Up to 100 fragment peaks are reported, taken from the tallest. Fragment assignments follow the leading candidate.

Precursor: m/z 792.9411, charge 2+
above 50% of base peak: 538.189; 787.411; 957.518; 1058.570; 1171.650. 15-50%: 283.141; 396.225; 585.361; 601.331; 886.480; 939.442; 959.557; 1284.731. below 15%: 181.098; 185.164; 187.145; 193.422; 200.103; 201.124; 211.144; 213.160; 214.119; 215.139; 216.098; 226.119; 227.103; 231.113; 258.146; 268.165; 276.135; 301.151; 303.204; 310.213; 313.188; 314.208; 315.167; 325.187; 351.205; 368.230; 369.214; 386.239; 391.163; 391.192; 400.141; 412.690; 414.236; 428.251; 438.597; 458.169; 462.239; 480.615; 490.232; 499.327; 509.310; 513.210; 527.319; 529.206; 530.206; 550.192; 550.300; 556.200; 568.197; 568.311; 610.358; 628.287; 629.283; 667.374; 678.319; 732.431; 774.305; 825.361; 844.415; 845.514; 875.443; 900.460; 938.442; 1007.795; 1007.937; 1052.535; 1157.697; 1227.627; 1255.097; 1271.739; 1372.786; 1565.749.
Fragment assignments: y3 +SER (391.192), y5 +PL (601.331), y6 +W (787.411), y7 +V (886.480), y8 +A (957.518), y9 +T (1058.570), y10 +L (1171.650), y11 +I (1284.731), b3 +GAA (200.103), b4 +T (301.151), b5 +I (414.236), b6 +L (527.319), b4-18 (283.141), b5-18 (396.225), b6-18 (509.310), b7-18 (610.358), a5 (386.239), a6 (499.327), internal TI-28 (187.145), internal LS (201.124), internal PL (211.144), internal TI (215.139)
First choice: GAATILTAVWPLSER (99%)
PTMs: none | Formula: C72H117N19O21 | Error: +0.3 ppm | Bonds covered: 9 of 14 | Protein match: Sterol uptake control protein 2 (UPC2, Q12151) | Residues: 738-752 | Stretches of unproven order: G1-A3, P11-L12, S13-R15

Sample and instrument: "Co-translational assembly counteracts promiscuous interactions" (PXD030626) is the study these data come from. Organism of origin: Saccharomyces cerevisiae. Strep-Tactin affinity pull-down eluates reduced (TCEP), alkylated (IAA), S-trap tryptic digestion, OASIS desalting; nano-LC C18 (50 cm) 90 min gradient, data-dependent HCD on Orbitrap Fusion Lumos. The sample: material: affinity pull-down eluate. Protease: trypsin. The mass spectrometer used for acquisition was Orbitrap Fusion Lumos. Multiply charged fragments may be listed at their singly charged m/z, since the data were charge-deconvoluted.